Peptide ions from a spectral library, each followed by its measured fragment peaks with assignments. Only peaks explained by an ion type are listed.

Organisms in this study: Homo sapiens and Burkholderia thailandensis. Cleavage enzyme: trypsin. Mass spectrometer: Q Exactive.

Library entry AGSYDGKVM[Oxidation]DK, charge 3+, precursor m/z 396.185
808.390/0.34 y7
744.385/0.17 y7-CH4SO
693.357/0.20 y6
636.345/0.28 y5
618.333/0.12 y5-H2O
558.757/0.15 y10++ isotope
558.258/0.14 y10++
549.250/0.11 y10-H2O++
508.242/0.14 y4
486.731/0.15 y8++ isotope
486.228/0.13 y8++
409.178/0.09 y3
404.697/0.38 y7++
372.697/0.08 y7-CH4SO++
347.185/0.16 y6++
244.130/0.08 y2-H2O
147.113/0.31 y1
136.076/1.00 immonium Y
130.087/0.16 y1-NH3
129.102/0.91 y1-H2O
129.066/0.21 b2
101.072/0.23 a2
Posterior probability: 0.99

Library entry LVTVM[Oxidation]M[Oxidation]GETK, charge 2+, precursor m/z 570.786
928.411/0.57 y8
910.393/0.04 y8-H2O
864.414/0.50 y8-CH4SO
827.367/0.11 y7
728.296/0.33 y6
664.295/0.21 y6-CH4SO
581.257/0.08 y5
562.281/0.06 precursor-H2O++ isotope
561.777/0.05 precursor-H2O++
481.145/0.03 int. M[Oxidation]M[Oxidation]GE
464.708/0.11 y8++
434.223/0.08 y4
414.186/0.03 y7++
395.268/0.03 b4-H2O
364.651/0.03 y6++
314.208/0.07 b3
296.197/0.07 b3-H2O
248.160/0.13 y2
213.160/0.38 b2
201.124/0.14 int. VT
185.165/1.00 a2
173.129/0.26 int. VT-CO
147.113/0.08 y1
130.086/0.04 y1-NH3
129.102/0.15 y1-H2O
Posterior probability: 0.99

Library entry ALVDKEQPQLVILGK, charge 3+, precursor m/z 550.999
1124.668/0.08 y10
995.620/0.05 y9
978.604/0.04 y9-NH3
867.567/0.32 y8
784.420/0.09 b7
770.511/0.03 y7
753.492/0.04 y7-NH3
734.434/0.29 y13++ isotope
733.932/0.28 y13++
725.422/0.06 y13-NH3++
724.926/0.03 y13-H2O++
684.398/0.16 y12++
675.886/0.04 y12-NH3++
642.454/0.17 y6
626.886/0.10 y11++
618.372/0.03 y11-NH3++
529.372/0.13 y5
501.232/0.04 int. DKEQ
472.242/0.09 int. VDKE
438.273/0.06 int. PQLV
434.287/0.12 y8++
430.303/0.17 y4
425.772/0.04 y8-NH3++
386.204/0.02 int. KEQ
373.172/0.02 int. DKE
355.162/0.04 int. EQP
343.197/0.03 int. VDK
339.202/0.06 int. PQL
326.243/0.04 int. LVI
317.218/0.24 y3
284.198/0.03 b3
244.129/0.07 int. DK
226.118/0.14 int. QP
213.160/0.08 int. LV
204.134/0.28 y2
187.107/0.03 y2-NH3
186.124/0.03 y2-H2O
185.164/0.08 int. LV-CO
185.129/0.45 b2
157.134/1.00 a2
147.113/0.07 y1
130.086/0.03 y1-NH3
129.102/0.31 y1-H2O
Posterior probability: 0.99

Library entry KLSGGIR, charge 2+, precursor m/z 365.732
602.362/0.69 y6
584.352/0.05 y6-H2O
489.278/1.00 y5
472.256/0.05 y5-NH3
471.268/0.03 y5-H2O
402.246/0.09 y4
357.220/0.16 precursor-NH3++
356.730/0.04 precursor-H2O++
315.168/0.04 int. LSGG
271.177/0.02 y2-NH3
242.187/0.05 b2
225.159/0.04 b2-NH3
224.175/0.05 b2-H2O
175.119/0.20 y1
171.113/0.03 int. GI
158.092/0.06 y1-NH3
145.062/0.03 int. SG
112.088/0.03 immonium R-NH3
101.108/0.07 a1
Posterior probability: 0.99